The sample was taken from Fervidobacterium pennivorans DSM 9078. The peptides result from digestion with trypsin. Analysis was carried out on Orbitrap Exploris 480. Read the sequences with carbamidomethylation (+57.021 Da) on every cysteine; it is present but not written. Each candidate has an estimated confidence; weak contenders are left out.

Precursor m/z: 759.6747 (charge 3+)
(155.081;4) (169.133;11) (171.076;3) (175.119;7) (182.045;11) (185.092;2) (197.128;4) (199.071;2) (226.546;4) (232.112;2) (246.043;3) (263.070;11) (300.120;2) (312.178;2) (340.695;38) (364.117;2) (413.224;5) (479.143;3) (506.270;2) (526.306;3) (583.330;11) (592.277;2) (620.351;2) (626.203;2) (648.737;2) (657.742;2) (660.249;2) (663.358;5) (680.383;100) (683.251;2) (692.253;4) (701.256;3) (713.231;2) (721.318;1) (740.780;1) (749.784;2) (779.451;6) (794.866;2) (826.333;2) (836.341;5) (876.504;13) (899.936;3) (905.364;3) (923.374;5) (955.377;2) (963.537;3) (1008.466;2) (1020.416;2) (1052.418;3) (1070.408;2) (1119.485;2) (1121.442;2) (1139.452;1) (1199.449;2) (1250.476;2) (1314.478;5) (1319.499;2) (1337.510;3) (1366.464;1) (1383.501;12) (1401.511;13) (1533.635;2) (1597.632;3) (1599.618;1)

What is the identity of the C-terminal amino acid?
That is arginine (R).

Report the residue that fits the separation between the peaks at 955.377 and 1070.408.
The separation is 115.031, consistent with aspartate (D) at residue mass 115.027.

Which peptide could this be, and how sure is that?
DM[+15.9949]TDPLHEDEDSPVPGLTHR 99%

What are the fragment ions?
175.12 [y1], 312.18 [y2], 413.22 [y3], 526.31 [y4], 583.33 [y5], 680.38 [y6], 340.70 [y6^2], 779.45 [y7], 876.50 [y8], 963.54 [y9], 794.87 [y14^2], 899.94 [y16^2], 263.07 [b2], 364.12 [b3], 479.14 [b4], 826.33 [b7], 955.38 [b8], 1070.41 [b9], 1199.45 [b10], 1314.48 [b11], 657.74 [b11^2], 1401.51 [b12], 701.26 [b12^2], 749.78 [b13^2], 1597.63 [b14], 663.36 [y6-NH3], 199.07 [b2-CH4SO], 300.12 [b3-CH4SO], 1250.48 [b11-CH4SO], 648.74 [b11-H2O^2], 1337.51 [b12-CH4SO], 1383.50 [b12-H2O], 692.25 [b12-H2O^2], 740.78 [b13-H2O^2], 1533.64 [b14-CH4SO], 155.08 [int PG], 169.13 [int PV-CO], 185.09 [int SP], 197.13 [int PV], 506.27 [int PGLTH], 721.32 [int PLHEDE]